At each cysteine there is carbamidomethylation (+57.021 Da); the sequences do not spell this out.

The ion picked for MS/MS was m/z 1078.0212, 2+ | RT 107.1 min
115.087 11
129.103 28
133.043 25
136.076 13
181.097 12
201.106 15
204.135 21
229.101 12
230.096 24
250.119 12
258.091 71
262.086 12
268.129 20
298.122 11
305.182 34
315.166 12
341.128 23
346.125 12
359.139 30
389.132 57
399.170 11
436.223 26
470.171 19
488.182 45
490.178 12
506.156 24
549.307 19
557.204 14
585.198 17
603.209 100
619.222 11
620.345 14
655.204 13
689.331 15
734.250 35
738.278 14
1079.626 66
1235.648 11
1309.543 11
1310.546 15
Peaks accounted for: y2 +GK = 204.14, y3 +T = 305.18, y4 +M = 436.22, y5 +L = 549.31, y6 +A = 620.35, b3 +KAD = 315.17, b6 +CTI = 689.33, b12 = 1309.54, y1-H2O = 129.10, immonium C(cam) = 133.04, b12 isotope = 1310.55
Proposed sequence: KADCTITMADSDLLALMTGK (prob. 90%)
PTMs: only the fixed ones | Calculated mass: 2154.0371 Da | Error: -4.3 ppm | Explained intensity: 23% | Bonds covered: 8 of 19 | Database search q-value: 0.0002 | Protein match: Sterol carrier protein 2 (Scp2, P32020) | Protein positions: 492-511 | Species: Mus musculus | Residues whose order the peaks leave open: K1-D3, C4-I6, T7-D12, G19-K20

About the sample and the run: The sample was obtained from Mus musculus. Conditions of this sample: strain: C57BL/6J; material: isolated lung alveolar type 2 cells; genotype: Sftpc I73T knock-in with Emc3 deletion in AT2 cells (I73T/CreERT;Emc3 flox/flox). Digestion: trypsin. MS instrument: Q Exactive HF | fragmentation: HCD.